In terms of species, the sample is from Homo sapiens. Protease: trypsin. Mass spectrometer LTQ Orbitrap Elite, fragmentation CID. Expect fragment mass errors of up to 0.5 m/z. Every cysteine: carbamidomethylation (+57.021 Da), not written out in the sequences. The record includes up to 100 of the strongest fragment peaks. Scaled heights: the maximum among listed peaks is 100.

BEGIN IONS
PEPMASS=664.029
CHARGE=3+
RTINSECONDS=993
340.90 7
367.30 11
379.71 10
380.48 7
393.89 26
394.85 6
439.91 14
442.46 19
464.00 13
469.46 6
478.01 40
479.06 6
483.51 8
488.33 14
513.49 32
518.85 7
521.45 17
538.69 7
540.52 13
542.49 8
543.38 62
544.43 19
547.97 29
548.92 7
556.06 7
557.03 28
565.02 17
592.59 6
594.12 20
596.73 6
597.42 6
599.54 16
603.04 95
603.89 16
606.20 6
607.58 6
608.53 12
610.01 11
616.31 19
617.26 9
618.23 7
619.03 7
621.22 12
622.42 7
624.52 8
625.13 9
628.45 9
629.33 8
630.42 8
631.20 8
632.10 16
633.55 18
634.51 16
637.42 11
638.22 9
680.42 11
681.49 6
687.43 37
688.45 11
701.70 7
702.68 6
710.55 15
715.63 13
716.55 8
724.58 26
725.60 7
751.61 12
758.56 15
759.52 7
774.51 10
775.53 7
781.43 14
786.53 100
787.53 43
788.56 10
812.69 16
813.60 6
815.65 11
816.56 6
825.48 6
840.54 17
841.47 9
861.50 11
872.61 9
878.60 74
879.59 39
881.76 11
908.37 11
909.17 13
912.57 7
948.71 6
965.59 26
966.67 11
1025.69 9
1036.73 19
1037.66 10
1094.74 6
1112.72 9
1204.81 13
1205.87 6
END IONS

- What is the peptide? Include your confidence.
  PIRPGQHPAASPTHPSAIR 0.90; VAGITDSHMLSLPHLRSR 0.05

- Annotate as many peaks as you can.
  * 367.30 = b3
* 393.89 = b7^2
* 439.91 = y8^2
* 442.46 = b8^2
* 478.01 = b9^2
* 513.49 = b10^2
* 518.85 = y10^2
* 521.45 = b5
* 543.38 = y5
* 544.43 = y5 iso1
* 557.03 = b11^2
* 603.04 = y12^2
* 680.42 = y6
* 681.49 = y6 iso1
* 715.63 = b14-H2O^2
* 724.58 = b14^2
* 758.56 = a7
* 781.43 = y7
* 786.53 = b7
* 787.53 = b7 iso1
* 812.69 = y16^2
* 861.50 = y8-NH3
* 878.60 = y8
* 879.59 = y8 iso1
* 965.59 = y9
* 966.67 = y9 iso1
* 1025.69 = b10
* 1036.73 = y10
* 1037.66 = y10 iso1
* 1112.72 = b11
* 1204.81 = y12
* 1205.87 = y12 iso1